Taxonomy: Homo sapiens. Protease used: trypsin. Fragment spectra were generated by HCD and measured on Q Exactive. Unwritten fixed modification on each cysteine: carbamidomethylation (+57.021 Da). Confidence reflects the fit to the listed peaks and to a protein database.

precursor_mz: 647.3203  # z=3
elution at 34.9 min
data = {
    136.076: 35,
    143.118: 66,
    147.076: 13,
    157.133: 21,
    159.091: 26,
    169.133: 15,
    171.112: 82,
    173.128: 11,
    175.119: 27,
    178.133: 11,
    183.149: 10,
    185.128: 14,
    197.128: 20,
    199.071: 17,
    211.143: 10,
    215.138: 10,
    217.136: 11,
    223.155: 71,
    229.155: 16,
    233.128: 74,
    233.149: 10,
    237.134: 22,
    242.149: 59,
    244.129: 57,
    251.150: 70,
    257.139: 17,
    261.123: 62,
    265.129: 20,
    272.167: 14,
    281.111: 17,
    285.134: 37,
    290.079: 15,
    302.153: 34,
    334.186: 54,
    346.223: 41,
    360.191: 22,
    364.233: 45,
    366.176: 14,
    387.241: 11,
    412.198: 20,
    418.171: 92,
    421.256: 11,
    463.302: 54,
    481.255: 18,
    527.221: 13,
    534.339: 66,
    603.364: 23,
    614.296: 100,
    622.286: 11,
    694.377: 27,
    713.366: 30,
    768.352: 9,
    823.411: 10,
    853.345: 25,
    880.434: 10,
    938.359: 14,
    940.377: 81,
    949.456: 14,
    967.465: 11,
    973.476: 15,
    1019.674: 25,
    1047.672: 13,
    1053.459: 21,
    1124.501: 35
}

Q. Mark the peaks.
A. 136.076 imm Y; 223.155 a2; 251.150 b2; 281.111 y2; 334.186 int PVH; 346.223 b3-H2O; 360.191 int PYV; 364.233 b3; 418.171 y3; 463.302 b4; 481.255 int PVHF; 534.339 b5; 614.296 y5; 713.366 y6; 823.411 b7; 880.434 b8; 949.456 b9-H2O; 967.465 b9; 973.476 y8

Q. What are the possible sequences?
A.
1. HIIVACEGSPYVPVHFD: 0.99

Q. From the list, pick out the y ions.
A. y2, y3, y5, y6 and y8.

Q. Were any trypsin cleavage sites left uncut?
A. Missed sites: 0.